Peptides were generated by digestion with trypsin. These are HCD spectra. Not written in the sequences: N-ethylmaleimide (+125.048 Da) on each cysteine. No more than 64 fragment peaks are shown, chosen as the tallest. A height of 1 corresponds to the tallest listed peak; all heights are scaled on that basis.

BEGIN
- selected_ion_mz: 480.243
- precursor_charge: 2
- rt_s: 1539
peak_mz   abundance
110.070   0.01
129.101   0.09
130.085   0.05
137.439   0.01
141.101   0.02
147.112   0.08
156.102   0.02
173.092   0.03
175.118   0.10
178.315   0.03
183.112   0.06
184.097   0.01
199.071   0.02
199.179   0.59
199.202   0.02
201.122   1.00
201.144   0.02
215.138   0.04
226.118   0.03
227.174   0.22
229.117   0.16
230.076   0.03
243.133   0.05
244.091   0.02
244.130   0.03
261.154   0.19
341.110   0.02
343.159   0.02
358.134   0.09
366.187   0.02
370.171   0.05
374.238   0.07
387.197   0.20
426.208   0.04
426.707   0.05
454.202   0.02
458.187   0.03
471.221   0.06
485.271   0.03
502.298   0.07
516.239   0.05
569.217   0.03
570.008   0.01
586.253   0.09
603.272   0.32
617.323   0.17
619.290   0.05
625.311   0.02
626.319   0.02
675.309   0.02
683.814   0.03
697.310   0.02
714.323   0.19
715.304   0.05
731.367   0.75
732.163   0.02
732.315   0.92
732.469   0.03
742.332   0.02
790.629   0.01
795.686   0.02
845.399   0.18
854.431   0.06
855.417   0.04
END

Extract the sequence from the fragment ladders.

The precursor is at m/z 480.243, its charge is 2+, and its neutral mass is 958.471 Da.

y ladder from the C-terminus, baseline water + proton = 19.018:
y1 147.112: +128.094 = K
y2 261.154: +114.042 = N
y3 374.238: +113.084 = L/I
y4 502.298: +128.060 = Q
y5 617.323: +115.025 = D
y6 731.367: +114.044 = N
How far from the last y ion to MH+? 228.11 = maybe D + L/I, or E + V, or M + P; order not shown

b fragments, read from the N-terminus, starting with one proton (1.007):
b2 229.117: +228.110 = maybe D + L/I, or E + V, or M + P; order not shown
b3 343.159: +114.042 = N
b4 458.187: +115.028 = D

Putting the steps together: <gap 228.110>NDQLNK. This is not a full sequence. Any L could be I.

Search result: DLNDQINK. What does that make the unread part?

228.110 Da is DL, whose residues add up to 228.111.
Calculated mass 958.472 Da; observed 958.471 Da.

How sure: very strong, 99%
Peaks accounted for: {"y1-H2O": 129.10, "y1-NH3": 130.09, "y1": 147.11, "a2": 201.12, "b2": 229.12, "int ND": 230.08, "int DQ": 244.09, "y2-NH3": 244.13, "y2": 261.15, "b3": 343.16, "int NDQ": 358.13, "y6(2+)": 366.19, "y3": 374.24, "b4": 458.19, "int LNDQ": 471.22, "y4-NH3": 485.27, "y4": 502.30, "b5-NH3": 569.22, "y5": 617.32, "y6": 731.37}
Probably mixed in: LLESEPDR, charge 2, m/z 479.75; its peaks: y1 175.12, b2 227.17, y3 387.20, y4 516.24, y5 603.27, y6 732.32, y7 845.40